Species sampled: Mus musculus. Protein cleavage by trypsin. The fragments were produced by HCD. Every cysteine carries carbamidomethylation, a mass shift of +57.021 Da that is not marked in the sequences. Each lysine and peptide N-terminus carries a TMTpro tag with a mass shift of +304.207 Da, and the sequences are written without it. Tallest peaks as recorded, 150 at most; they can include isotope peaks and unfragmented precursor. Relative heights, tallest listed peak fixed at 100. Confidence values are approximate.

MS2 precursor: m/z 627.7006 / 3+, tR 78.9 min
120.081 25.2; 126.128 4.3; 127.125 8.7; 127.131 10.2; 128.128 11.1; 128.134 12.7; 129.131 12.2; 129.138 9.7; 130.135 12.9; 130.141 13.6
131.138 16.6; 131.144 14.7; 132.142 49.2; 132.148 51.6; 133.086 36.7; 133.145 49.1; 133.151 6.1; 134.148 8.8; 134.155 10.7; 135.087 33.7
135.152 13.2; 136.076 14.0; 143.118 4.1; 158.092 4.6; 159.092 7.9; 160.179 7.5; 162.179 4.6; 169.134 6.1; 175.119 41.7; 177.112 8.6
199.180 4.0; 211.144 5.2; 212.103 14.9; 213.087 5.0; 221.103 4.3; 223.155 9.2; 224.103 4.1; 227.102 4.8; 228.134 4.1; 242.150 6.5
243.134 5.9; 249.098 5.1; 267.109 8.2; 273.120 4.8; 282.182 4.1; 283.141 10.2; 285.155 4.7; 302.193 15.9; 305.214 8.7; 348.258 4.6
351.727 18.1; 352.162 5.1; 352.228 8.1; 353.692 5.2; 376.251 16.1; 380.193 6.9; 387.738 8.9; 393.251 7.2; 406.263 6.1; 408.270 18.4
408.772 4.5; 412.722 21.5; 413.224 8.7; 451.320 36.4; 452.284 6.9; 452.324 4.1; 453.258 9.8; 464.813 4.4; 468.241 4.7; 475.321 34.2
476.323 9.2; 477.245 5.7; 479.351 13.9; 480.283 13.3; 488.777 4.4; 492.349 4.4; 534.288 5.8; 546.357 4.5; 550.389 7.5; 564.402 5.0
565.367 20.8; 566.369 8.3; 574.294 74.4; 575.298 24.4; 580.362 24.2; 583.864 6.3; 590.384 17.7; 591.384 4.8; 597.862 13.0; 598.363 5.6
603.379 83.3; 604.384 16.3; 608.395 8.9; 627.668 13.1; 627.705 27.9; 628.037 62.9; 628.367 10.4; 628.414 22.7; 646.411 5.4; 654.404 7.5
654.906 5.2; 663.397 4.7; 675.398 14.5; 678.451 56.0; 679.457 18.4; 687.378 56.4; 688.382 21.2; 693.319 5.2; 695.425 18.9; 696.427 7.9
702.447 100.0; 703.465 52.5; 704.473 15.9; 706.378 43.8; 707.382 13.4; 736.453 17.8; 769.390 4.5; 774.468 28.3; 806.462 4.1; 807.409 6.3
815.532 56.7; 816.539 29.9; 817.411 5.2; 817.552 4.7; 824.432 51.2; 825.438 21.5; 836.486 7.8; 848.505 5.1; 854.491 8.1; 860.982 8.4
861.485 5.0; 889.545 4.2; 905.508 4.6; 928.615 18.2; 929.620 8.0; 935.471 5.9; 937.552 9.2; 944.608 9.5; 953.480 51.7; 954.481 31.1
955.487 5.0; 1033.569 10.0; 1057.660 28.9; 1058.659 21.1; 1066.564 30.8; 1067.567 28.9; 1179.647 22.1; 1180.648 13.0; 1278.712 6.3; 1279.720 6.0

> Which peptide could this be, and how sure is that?
AVQVLIEHIGNLDR
Estimated confidence: near certain

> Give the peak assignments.
126.13 reporter, 127.13 reporter, 127.13 reporter, 128.13 reporter, 128.13 reporter, 129.13 reporter, 129.14 reporter, 130.14 reporter, 130.14 reporter, 131.14 reporter, 131.14 reporter, 132.14 reporter, 132.15 reporter, 133.15 reporter, 133.15 reporter, 134.15 reporter, 134.16 reporter, 135.15 reporter, 158.09 y1-NH3, 175.12 y1, 228.13 int(VQ), 243.13 int(IE), 249.10 int(EH-H2O), 267.11 int(EH), 273.12 y2-NH3, 285.16 int(IGN), 305.21 whole tag, 348.26 a1, 376.25 b1, 380.19 int(IEH), 412.72 y7²⁺, 413.22 y7²⁺ M+1, 468.24 y8-H2O²⁺, 475.32 b2, 476.32 b2 M+1, 477.25 y8²⁺, 574.29 y5, 575.30 y5 M+1, 597.86 b8²⁺, 598.36 b8²⁺ M+1, 603.38 b3, 604.38 b3 M+1, 627.71 precursor³⁺, 654.40 b9²⁺, 654.91 b9²⁺ M+1, 687.38 y6, 688.38 y6 M+1, 702.45 b4, 807.41 y7-NH3, 815.53 b5, 816.54 b5 M+1, 824.43 y7, 825.44 y7 M+1, 928.62 b6, 929.62 b6 M+1, 935.47 y8-H2O, 953.48 y8, 954.48 y8 M+1, 955.49 y8 M+2, 1057.66 b7, 1058.66 b7 M+1, 1066.56 y9, 1067.57 y9 M+1, 1179.65 y10, 1180.65 y10 M+1, 1278.71 y11, 1279.72 y11 M+1

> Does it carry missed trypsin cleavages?
The peptide contains none.

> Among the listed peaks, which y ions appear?
y1, y5, y6, y7, y8, y9, y10 and y11.